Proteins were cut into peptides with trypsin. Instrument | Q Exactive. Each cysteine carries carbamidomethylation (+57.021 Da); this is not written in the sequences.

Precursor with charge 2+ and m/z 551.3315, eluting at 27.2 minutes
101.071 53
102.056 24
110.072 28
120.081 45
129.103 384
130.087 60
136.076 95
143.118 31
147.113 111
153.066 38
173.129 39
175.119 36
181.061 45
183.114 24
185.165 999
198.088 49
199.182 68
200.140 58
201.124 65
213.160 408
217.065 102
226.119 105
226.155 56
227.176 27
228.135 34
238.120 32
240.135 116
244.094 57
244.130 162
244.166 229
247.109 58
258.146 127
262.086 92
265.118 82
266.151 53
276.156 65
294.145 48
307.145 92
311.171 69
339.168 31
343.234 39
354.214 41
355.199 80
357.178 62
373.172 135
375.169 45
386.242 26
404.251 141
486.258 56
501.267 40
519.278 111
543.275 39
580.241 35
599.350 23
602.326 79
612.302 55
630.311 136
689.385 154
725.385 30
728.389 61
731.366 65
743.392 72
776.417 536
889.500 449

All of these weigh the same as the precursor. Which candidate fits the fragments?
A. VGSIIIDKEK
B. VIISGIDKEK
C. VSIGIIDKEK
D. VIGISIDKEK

VIISGIDKEK (B). How many b and y ions match? 5 for A, 8 for B, 4 for C and 6 for D.

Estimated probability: 99%
Ions assigned: {"a2": 185.165, "y7": 776.417, "y8": 889.500, "b2": 213.160, "y1-H2O": 129.103, "internal-DK": 244.130, "y6": 689.385, "y3": 404.251, "internal-DKE": 373.172, "y2-H2O": 258.146, "y4": 519.278, "y1": 147.113, "internal-II-CO": 199.182, "internal-IS": 201.124, "y2": 276.156, "y1-NH3": 130.087, "internal-IDKE": 486.258, "y4-H2O": 501.267, "internal-IS-CO": 173.129, "internal-II": 227.176, "y3-H2O": 386.242, "internal-IS-H2O": 183.114, "Imm-E": 102.056}